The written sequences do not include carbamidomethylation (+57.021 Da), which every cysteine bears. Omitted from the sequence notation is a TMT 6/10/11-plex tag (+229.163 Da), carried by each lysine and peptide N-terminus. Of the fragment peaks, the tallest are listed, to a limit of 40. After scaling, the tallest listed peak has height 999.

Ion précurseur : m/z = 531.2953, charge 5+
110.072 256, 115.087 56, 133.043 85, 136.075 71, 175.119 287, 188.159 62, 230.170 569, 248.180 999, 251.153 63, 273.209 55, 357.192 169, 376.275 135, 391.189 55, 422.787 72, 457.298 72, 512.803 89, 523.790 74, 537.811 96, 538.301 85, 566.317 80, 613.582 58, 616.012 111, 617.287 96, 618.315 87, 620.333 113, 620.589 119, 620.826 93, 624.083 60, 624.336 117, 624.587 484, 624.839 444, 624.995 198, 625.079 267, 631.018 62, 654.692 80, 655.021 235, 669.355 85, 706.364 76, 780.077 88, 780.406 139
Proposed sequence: SLGKVGTRCCTKPESER
Est. probability: 90%
Modifications: only the fixed ones
Chemical formula: C102[13C]12H197N30[15N]3O34S2
Precursor mass error: -2.1 ppm
Explained intensity: 21%
Backbone bonds with an ion: 6 of 16
Source protein: Albumin (ALB, P02769)
Position in protein: 452-468
Precursor neutral mass: 2651.440 Da
Residues the ladder does not order: S1-K4, V5-C9, T11-K12, P13-E14, S15-E16
Peaks accounted for: 133.043 immonium C(cam); 175.119 y1+; 230.170 whole tag; 391.189 y3+; 422.787 b4++; 538.301 y7++; 617.287 y5+; 618.315 y8++

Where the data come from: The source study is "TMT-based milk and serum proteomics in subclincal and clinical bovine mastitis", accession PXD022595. Material from Bos taurus was analysed. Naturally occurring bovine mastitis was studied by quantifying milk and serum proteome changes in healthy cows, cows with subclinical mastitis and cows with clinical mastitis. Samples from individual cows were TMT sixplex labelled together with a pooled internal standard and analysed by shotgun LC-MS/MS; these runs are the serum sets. Experimental condition: material: serum. The digestion used trypsin. The instrument used was Q Exactive.